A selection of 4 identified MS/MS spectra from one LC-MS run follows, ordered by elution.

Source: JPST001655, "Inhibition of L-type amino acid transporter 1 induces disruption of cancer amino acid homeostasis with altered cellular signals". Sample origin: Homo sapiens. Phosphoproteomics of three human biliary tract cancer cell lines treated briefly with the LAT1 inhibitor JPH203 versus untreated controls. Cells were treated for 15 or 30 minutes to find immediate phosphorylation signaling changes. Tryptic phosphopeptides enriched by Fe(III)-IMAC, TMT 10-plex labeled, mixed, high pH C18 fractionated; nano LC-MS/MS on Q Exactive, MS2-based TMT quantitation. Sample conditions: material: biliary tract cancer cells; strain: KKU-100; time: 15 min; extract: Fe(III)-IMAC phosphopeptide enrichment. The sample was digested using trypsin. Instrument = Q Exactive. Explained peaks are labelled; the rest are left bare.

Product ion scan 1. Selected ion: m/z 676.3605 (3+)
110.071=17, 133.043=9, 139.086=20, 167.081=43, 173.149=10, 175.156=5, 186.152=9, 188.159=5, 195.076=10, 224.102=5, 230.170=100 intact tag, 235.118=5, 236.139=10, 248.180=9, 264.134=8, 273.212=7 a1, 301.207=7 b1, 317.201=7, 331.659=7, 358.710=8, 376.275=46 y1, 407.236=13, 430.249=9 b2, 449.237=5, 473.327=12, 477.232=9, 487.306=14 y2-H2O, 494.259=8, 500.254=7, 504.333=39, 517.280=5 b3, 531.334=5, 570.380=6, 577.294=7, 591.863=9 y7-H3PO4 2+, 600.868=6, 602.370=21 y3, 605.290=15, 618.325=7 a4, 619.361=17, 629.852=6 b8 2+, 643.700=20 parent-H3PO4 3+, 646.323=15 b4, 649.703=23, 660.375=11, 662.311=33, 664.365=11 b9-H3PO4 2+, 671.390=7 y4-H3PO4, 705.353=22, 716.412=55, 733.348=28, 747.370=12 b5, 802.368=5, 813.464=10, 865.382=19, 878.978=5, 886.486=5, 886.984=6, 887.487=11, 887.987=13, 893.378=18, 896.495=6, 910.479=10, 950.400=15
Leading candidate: [+229.1629]-AESETPGK[+229.1629]S[+79.9663]PEK[+229.1629]
Confidence: near certain
Backbone bonds with an ion: 8 of 11
Protein's organism: Homo sapiens
Order taken from the database: P6-K8, P10-E11

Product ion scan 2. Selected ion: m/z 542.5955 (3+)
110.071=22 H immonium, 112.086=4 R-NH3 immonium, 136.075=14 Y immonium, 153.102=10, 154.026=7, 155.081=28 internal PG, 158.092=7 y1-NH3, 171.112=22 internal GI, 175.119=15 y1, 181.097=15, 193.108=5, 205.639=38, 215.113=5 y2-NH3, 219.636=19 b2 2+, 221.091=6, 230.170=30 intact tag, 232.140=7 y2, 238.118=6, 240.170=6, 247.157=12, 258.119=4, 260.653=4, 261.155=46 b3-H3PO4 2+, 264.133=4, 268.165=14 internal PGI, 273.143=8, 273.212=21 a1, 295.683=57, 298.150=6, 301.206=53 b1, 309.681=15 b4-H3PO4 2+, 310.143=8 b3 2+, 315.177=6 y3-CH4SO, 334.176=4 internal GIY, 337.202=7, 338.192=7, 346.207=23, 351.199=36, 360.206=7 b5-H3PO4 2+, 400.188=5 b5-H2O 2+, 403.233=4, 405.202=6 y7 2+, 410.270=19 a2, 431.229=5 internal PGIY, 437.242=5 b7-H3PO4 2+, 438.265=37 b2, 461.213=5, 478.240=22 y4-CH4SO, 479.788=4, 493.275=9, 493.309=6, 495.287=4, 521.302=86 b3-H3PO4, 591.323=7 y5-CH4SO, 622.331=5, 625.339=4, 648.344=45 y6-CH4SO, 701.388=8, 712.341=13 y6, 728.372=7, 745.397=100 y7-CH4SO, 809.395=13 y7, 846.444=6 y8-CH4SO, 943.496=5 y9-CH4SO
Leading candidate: [+229.1629]-AHT[+79.9663]PTPGIYM[+15.9949]GR
Confidence: near certain
Backbone bonds with an ion: 7 of 11
Protein's organism: Homo sapiens
Order taken from the database: P4-T5, G7-M10

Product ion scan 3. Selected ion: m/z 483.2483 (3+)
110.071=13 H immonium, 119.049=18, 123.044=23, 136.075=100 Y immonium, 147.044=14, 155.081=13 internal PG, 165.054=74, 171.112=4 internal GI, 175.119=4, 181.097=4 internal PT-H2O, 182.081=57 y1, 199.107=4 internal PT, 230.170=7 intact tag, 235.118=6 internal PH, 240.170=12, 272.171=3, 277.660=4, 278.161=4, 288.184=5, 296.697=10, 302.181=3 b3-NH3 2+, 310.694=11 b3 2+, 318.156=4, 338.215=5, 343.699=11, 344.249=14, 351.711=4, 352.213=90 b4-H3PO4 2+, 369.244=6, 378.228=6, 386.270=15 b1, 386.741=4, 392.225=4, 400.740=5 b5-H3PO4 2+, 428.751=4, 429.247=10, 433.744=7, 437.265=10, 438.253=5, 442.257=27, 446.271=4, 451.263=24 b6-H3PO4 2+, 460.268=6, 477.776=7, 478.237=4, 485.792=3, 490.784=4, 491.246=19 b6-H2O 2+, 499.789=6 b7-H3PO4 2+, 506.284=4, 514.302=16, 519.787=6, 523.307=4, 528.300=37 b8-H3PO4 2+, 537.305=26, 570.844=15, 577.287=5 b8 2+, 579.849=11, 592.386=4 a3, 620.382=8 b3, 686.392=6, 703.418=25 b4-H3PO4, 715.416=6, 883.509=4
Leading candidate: [+229.1629]-RPHT[+79.9663]PTPGIY
Confidence: near certain
Backbone bonds with an ion: 4 of 9
Protein's organism: Homo sapiens
Order taken from the database: P2-H3, T4-G8

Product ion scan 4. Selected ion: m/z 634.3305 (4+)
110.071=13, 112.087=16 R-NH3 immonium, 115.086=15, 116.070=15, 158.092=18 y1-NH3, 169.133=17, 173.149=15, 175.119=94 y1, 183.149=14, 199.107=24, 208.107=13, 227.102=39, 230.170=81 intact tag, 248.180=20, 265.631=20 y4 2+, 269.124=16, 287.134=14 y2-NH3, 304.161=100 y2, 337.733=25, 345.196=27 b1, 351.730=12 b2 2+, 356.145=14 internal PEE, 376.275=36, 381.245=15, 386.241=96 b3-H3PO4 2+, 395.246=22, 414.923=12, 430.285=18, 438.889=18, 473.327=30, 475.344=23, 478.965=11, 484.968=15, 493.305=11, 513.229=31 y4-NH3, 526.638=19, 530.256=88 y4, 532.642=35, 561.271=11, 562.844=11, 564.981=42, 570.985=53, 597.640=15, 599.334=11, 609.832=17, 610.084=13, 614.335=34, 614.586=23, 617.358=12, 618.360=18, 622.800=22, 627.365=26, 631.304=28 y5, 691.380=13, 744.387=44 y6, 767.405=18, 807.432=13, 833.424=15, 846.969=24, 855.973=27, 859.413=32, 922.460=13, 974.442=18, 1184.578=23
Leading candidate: [+229.1629]-DK[+229.1629]S[+79.9663]PVREPIDNLTPEER at M+1
Confidence: very likely
Backbone bonds with an ion: 7 of 16
Protein's organism: Homo sapiens
Order taken from the database: S3-N11, P14-E15